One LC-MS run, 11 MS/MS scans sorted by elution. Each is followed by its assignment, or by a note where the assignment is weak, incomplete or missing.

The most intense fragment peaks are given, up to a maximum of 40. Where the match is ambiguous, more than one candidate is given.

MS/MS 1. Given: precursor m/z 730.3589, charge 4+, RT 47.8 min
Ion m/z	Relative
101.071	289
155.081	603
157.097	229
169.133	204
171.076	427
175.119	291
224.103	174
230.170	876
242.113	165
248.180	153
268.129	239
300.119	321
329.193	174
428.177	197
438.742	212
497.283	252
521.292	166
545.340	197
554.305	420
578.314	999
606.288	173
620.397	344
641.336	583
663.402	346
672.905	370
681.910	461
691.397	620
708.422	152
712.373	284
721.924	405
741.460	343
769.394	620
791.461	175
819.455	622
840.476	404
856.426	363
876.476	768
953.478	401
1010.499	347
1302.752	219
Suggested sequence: [TMT6plex]-GFSGLQGPP[Oxidation]GPPGSP[Oxidation]GEQGPSGASGPAGPR - 0.20; alternatively [TMT6plex]-GFSGLQGPPGPP[Oxidation]GSP[Oxidation]GEQGPSGASGPAGPR - 0.20; alternatively [TMT6plex]-GFSGLQGPP[Oxidation]GPP[Oxidation]GSPGEQGPSGASGPAGPR - 0.20
Positional isomers that this scan does not fully resolve.
Explained peaks, assuming the first: [(578.31, "b4"), (230.17, "intact tag"), (876.48, "b7"), (819.46, "b6"), (691.40, "b5"), (769.39, "y9"), (155.08, "internal-GP"), (641.34, "y7"), (171.08, "internal-P[Oxidation]G"), (554.31, "y6"), (953.48, "y11"), (856.43, "y10"), (1010.50, "y12"), (663.40, "a5"), (300.12, "internal-P[Oxidation]GE"), (175.12, "y1"), (101.07, "imm(Q)"), (712.37, "y8"), (497.28, "y5"), (268.13, "internal-GPP[Oxidation]"), (428.18, "internal-P[Oxidation]GEQ"), (791.46, "a6"), (329.19, "y3"), (224.10, "internal-PGS-H2O"), (521.29, "b3"), (242.11, "internal-PGS")]

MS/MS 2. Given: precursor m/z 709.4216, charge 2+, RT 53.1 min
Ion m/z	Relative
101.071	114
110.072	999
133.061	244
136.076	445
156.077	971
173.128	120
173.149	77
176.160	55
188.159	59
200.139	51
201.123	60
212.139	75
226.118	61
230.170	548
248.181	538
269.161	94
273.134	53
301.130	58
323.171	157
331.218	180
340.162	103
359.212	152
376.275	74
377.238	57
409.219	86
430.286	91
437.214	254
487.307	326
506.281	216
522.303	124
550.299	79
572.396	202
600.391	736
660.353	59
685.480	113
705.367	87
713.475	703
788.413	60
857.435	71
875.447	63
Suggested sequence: [TMT6plex]-TVGLLPPQNIH - 0.99
Explained peaks: [(110.07, "imm(H)"), (156.08, "y1"), (600.39, "b4"), (713.48, "b5"), (230.17, "intact tag"), (487.31, "b3"), (437.21, "internal-PPQN"), (572.40, "a4"), (331.22, "b1"), (323.17, "internal-PPQ"), (101.07, "imm(Q)"), (685.48, "a5"), (340.16, "internal-PQN"), (269.16, "y2"), (430.29, "b2"), (705.37, "y6"), (550.30, "internal-PPQNI"), (226.12, "internal-PQ")]

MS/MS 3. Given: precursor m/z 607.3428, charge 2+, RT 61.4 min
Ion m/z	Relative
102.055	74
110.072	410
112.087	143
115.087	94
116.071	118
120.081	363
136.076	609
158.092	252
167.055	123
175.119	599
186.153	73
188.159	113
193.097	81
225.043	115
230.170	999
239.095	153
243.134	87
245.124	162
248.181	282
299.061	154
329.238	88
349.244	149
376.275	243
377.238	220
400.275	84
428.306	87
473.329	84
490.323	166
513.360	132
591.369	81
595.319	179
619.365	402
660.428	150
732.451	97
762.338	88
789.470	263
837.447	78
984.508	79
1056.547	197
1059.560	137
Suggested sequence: [TMT6plex]-FLEIGYSR - 0.99
Explained peaks: [(230.17, "intact tag"), (136.08, "imm(Y)"), (175.12, "y1"), (619.37, "b3"), (120.08, "imm(F)"), (789.47, "b5"), (158.09, "y1-NH3"), (377.24, "b1"), (595.32, "y5"), (490.32, "b2"), (245.12, "y2-NH3"), (349.24, "a1"), (112.09, "imm(R-NH3)"), (732.45, "b4"), (243.13, "internal-LE"), (591.37, "a3"), (837.45, "y7"), (102.06, "imm(E)")]

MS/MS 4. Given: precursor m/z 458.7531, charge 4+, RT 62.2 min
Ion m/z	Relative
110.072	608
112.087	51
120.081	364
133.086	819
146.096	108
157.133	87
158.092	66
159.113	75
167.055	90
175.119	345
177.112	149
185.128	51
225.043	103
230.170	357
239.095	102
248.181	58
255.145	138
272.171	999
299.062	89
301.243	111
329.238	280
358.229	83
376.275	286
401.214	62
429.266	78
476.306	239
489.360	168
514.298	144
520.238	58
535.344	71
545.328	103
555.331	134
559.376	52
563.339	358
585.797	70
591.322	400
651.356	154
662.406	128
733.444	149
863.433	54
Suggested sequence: [TMT6plex]-VFSVAITPDHLEPR with a sodium ion in place of a proton (+21.982 Da) (unlocalised) - 0.90
Explained peaks: [(272.17, "y2"), (110.07, "imm(H)"), (120.08, "imm(F)"), (563.34, "b3"), (230.17, "intact tag"), (175.12, "y1"), (329.24, "b1"), (476.31, "b2"), (651.36, "y5"), (733.44, "b5"), (514.30, "y4"), (255.15, "y2-NH3"), (662.41, "b4"), (301.24, "a1"), (545.33, "b3-H2O"), (157.13, "internal-AI-CO"), (535.34, "a3"), (585.80, "y10++"), (158.09, "y1-NH3"), (401.21, "y3"), (185.13, "internal-AI"), (112.09, "imm(R-NH3)")]

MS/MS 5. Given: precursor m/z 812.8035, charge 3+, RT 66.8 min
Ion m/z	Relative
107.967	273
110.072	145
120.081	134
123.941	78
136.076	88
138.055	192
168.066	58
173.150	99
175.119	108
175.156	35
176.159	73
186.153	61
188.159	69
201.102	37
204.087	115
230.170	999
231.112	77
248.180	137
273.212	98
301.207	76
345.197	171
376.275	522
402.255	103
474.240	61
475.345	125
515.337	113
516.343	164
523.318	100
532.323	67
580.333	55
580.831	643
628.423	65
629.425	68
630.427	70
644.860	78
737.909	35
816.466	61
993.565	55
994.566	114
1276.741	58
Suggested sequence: [TMT6plex]-DELTK[TMT6plex]N[Deamidated]QVSLTC[Carbamidomethyl]LVK[TMT6plex] - 0.95
Explained peaks: [(230.17, "intact tag"), (580.83, "b6++"), (376.28, "y1"), (345.20, "b1"), (475.35, "y2"), (523.32, "b5++"), (644.86, "b7++"), (474.24, "b2"), (1276.74, "y9"), (737.91, "b9++")]

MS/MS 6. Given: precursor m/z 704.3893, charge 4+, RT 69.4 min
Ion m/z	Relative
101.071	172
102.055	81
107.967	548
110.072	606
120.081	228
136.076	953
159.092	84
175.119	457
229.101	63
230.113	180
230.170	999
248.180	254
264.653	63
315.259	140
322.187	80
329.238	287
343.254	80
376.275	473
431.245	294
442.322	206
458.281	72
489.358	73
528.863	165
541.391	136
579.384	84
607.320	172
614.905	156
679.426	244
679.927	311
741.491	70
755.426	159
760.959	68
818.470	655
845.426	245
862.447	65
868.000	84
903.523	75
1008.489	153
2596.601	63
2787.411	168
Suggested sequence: [TMT6plex]-VLVTGK[TMT6plex]TAEYDVAYGESHLFR picked at isotope +1 - 0.99
Explained peaks: [(230.17, "intact tag"), (136.08, "imm(Y)"), (818.47, "b11++"), (110.07, "imm(H)"), (175.12, "y1"), (679.93, "b9++ isotope"), (329.24, "b1"), (845.43, "y7"), (679.43, "b9++"), (120.08, "imm(F)"), (442.32, "b2"), (528.86, "b6++"), (614.91, "b8++"), (1008.49, "y8"), (541.39, "b3"), (579.38, "b7++"), (868.00, "b12++"), (102.06, "imm(E)"), (322.19, "y2"), (903.52, "b13++"), (760.96, "b10++")]

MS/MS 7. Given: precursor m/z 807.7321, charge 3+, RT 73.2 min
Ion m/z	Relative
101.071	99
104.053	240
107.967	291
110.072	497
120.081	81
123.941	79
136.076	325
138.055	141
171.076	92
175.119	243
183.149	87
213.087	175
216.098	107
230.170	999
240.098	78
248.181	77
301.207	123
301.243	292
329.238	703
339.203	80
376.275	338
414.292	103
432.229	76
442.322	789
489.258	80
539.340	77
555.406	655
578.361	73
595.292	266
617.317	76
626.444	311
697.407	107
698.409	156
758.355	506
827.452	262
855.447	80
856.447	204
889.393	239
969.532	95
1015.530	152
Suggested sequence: [TMT6plex]-DSYYMTSSQLSTPLQQWR picked at isotope +1 - 0.99
Explained peaks: [(230.17, "intact tag"), (758.36, "b4"), (136.08, "imm(Y)"), (595.29, "b3"), (827.45, "y6"), (175.12, "y1"), (104.05, "imm(M)"), (889.39, "b5"), (1015.53, "y8"), (101.07, "imm(Q)"), (489.26, "y3"), (339.20, "internal-PLQ"), (617.32, "y4"), (432.23, "b2")]

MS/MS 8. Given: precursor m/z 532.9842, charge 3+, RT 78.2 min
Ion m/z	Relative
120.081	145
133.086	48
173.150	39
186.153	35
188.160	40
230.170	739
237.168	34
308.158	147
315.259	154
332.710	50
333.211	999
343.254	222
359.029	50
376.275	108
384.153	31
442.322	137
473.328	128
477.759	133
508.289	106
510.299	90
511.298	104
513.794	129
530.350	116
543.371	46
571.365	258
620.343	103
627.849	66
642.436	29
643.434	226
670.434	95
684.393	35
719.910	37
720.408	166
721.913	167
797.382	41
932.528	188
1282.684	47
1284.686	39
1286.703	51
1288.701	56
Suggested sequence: [TMT6plex]-IVEVFDIGPK[TMT6plex] and a sodium ion in place of a proton (+21.982 Da), position not fixed by the fragments - 0.90
Explained peaks: [(230.17, "intact tag"), (571.37, "b3"), (643.43, "y4"), (343.25, "b1"), (315.26, "a1"), (120.08, "imm(F)"), (442.32, "b2"), (513.79, "y7++"), (473.33, "y2"), (530.35, "y3"), (376.28, "y1"), (670.43, "b4"), (627.85, "y9++"), (543.37, "a3"), (237.17, "y2++"), (384.15, "internal-VFD[Cation:Na]"), (642.44, "a4")]

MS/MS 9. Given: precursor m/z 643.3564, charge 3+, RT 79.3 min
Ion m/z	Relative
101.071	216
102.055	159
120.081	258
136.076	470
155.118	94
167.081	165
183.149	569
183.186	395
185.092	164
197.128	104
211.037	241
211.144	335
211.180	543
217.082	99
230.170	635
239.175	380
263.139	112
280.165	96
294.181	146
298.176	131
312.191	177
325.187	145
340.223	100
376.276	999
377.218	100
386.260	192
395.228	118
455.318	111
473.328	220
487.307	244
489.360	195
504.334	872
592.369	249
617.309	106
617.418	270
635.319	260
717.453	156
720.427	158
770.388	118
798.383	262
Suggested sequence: [TMT6plex]-SSGSSYPSLLQCLK[TMT6plex] - 0.90
Explained peaks: [(376.28, "y1"), (230.17, "intact tag"), (136.08, "imm(Y)"), (798.38, "b6"), (635.32, "b5"), (592.37, "y3"), (101.07, "imm(Q)"), (489.36, "y2"), (720.43, "y4"), (298.18, "internal-PSL"), (770.39, "a6"), (617.31, "b5-H2O"), (280.17, "internal-PSL-H2O")]

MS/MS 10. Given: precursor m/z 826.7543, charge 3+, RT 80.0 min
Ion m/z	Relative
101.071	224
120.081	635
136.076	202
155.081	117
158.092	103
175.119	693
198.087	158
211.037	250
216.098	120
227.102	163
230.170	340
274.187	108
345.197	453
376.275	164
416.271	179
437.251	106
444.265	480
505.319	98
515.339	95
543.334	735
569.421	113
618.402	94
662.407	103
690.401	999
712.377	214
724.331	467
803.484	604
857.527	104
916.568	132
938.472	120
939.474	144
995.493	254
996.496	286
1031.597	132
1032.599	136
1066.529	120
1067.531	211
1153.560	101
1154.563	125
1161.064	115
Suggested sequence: unassigned

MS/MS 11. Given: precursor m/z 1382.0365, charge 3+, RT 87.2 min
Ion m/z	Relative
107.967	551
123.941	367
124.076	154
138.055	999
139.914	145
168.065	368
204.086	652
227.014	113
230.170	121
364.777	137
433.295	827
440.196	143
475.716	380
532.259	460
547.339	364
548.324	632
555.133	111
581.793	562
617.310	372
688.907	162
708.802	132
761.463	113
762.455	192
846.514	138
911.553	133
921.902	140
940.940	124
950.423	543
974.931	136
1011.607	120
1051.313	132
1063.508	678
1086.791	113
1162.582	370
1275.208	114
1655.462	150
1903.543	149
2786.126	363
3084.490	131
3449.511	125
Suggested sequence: [TMT6plex]-SAMC[Carbamidomethyl]AEAIVAGLSVETLEGTTLEVGC[Carbamidomethyl]SGDMLTIN[Deamidated]GK[TMT6plex] - 0.40; alternatively [TMT6plex]-SAMC[Carbamidomethyl]AEAIVAGLSVETLEGTTLEVGC[Carbamidomethyl]SGDMLTINGK[TMT6plex] picked at isotope +1 - 0.20
The 1 Da shift has two readings: isotope or deamidation.
Explained peaks, assuming the first: [(433.30, "y2"), (1063.51, "b8"), (548.32, "y3"), (950.42, "b7"), (1162.58, "b9"), (762.46, "y5"), (230.17, "intact tag")]

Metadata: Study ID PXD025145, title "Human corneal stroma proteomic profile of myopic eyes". Taxon: Homo sapiens. Cross-sectional case-control study comparing the corneal stroma proteome of eyes with low versus high myopia, using lenticules removed during small incision lenticule extraction surgery. Nine eyes per group were pooled into three mixtures per group, labelled with TMT and analysed together in one multiplex split into fractions; key proteins were validated by PRM. Conditions of this sample: run type: fraction series; material: corneal stroma tissue (surgical lenticule); clinical group: myopia; tmt channels: low myopia (3 pools) and high myopia (3 pools); fraction: fraction 11. Cleavage enzyme: trypsin. Fragmentation by HCD; spectra measured on Q Exactive.